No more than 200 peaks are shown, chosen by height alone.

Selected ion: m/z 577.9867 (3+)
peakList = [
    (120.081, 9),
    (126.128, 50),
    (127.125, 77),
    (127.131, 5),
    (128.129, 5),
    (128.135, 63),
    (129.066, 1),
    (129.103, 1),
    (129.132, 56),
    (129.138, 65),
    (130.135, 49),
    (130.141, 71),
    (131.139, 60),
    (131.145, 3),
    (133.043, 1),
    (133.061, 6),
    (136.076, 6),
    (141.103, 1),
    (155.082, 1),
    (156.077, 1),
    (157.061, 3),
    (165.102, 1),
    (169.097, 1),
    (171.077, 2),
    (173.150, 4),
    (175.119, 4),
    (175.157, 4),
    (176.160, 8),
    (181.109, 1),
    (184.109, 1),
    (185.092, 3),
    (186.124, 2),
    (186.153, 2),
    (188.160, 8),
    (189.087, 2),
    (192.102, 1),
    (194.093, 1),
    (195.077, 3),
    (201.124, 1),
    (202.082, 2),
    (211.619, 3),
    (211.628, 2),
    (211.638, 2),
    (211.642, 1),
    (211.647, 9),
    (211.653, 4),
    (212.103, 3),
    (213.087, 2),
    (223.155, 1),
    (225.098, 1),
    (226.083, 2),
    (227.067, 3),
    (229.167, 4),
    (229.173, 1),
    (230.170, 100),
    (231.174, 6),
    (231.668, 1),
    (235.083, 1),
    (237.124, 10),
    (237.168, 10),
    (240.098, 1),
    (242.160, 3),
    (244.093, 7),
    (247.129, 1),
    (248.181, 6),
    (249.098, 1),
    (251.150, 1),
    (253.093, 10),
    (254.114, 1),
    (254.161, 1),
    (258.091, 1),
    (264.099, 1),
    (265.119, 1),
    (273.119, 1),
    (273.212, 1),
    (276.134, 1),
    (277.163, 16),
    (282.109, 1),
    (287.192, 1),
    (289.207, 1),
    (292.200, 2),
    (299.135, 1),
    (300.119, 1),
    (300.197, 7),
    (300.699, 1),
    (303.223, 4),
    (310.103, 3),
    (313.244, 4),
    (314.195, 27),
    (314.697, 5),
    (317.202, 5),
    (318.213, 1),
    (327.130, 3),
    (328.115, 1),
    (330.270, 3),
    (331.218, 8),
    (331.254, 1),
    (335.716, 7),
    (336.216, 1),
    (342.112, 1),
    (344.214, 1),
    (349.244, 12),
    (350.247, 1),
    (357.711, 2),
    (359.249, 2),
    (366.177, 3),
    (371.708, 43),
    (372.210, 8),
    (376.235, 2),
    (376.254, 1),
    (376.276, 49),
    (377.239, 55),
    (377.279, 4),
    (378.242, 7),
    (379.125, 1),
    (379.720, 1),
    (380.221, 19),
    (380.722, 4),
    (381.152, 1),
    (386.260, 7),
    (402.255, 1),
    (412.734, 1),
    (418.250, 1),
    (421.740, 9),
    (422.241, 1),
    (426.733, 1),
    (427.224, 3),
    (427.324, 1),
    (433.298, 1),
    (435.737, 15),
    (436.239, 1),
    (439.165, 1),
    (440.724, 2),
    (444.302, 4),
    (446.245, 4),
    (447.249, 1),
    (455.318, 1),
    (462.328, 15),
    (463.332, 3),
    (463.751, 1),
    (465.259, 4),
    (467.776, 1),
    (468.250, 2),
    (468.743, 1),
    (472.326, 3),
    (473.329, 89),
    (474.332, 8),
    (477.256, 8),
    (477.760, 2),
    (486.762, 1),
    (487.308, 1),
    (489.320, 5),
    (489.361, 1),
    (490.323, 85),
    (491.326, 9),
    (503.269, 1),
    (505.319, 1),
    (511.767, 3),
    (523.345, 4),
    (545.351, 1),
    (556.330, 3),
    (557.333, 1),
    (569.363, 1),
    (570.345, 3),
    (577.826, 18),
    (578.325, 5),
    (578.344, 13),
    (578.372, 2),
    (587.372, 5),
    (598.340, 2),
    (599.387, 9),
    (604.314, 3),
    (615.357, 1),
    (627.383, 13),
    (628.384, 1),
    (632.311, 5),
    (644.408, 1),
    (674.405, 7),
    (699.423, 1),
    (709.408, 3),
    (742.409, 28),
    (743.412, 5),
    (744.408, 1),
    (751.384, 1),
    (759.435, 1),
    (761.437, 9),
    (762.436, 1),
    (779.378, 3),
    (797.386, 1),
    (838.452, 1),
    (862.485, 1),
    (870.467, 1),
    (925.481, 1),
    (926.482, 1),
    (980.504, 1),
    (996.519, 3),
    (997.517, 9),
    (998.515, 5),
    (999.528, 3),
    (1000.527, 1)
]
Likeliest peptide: [TMT6plex]-FIHDQTSSNPK[TMT6plex] (prob. 0.99)
Intensity explained: 75%
Bonds covered: 10 of 10
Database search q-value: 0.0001
Protein: Tricarboxylate transport protein, mitochondrial (Slc25a1, Q8JZU2)
Taxon: Mus musculus
Observed mass: 1730.938 Da
Residues the ladder does not order: none
Peak labels: imm F at 120.08, reporter at 126.13, reporter at 127.13, reporter at 127.13, reporter at 128.13, reporter at 128.14, reporter at 129.13, reporter at 129.14, reporter at 130.14, reporter at 130.14, reporter at 131.14, reporter at 131.15, internal TS-H2O at 171.08, internal NP-CO at 184.11, internal TS at 189.09, internal SN at 202.08, internal NP at 212.10, internal IH-CO at 223.16, internal HD-CO at 225.10, cleaved tag at 230.17, cleaved tag iso1 at 231.17, y2++ at 237.17, internal DQ at 244.09, internal IH at 251.15, internal HD at 253.09, internal SNP at 299.14, b3++ at 314.20, b3++ iso1 at 314.70, a1 at 349.24, a1 iso1 at 350.25, y1-NH3 at 359.25, internal IHD at 366.18, b4++ at 371.71, b4++ iso1 at 372.21, y1 at 376.28, b1 at 377.24, y1 iso1 at 377.28, b1 iso1 at 378.24, internal HDQ at 381.15, b5-H2O++ at 426.73, b5-NH3++ at 427.22, b5++ at 435.74, b5++ iso1 at 436.24, y2-H2O at 455.32, a2 at 462.33, a2 iso1 at 463.33, y2 at 473.33, y2 iso1 at 474.33, b6-H2O++ at 477.26, b6-H2O++ iso1 at 477.76, b2 at 490.32, b2 iso1 at 491.33, y3-H2O at 569.36, y3-NH3 at 570.35, y3 at 587.37, a3 at 599.39, b3 at 627.38, b3 iso1 at 628.38, y4 at 674.41, b4 at 742.41, b4 iso1 at 743.41, y5 at 761.44, y5 iso1 at 762.44, y6 at 862.49, b5 at 870.47

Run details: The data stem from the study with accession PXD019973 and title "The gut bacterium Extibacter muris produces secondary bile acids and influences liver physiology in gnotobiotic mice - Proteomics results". Material from Mus musculus was analysed. Sample conditions: material: liver. The proteins had been digested by trypsin. Source instrument: Q Exactive HF.